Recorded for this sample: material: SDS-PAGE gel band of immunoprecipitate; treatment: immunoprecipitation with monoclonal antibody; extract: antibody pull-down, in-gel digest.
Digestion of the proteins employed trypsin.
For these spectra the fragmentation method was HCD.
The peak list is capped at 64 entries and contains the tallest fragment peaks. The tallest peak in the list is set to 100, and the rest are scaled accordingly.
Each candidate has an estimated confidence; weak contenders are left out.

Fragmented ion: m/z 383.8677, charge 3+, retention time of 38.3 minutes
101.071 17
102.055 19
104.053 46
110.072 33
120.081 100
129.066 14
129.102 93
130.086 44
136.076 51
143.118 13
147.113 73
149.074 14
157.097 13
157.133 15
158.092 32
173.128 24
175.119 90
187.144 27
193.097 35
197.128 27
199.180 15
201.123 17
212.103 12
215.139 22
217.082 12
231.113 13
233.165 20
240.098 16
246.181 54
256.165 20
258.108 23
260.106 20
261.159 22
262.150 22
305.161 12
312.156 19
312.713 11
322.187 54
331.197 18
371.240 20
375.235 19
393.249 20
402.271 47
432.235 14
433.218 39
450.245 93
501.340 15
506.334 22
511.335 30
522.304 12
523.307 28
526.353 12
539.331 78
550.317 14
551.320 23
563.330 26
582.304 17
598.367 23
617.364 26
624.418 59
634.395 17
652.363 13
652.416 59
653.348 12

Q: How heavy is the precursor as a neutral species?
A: The value is 1148.581 Da, the product of (m/z − 1.00728) and 3.

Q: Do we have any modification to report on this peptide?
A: No.

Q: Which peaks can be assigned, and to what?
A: y1 +R (175.119), y2 +F (322.187), y3 +Q (450.245), y4 +L (563.330), b2 +LS (201.123), y1-NH3 (158.092), y2-NH3 (305.161), y3-H2O (432.235), y3-NH3 (433.218), b3-H2O (312.156), a2 (173.128), immonium Q (101.071), immonium E (102.055), immonium F (120.081)

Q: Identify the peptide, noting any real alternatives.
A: LSEQELQFR - very high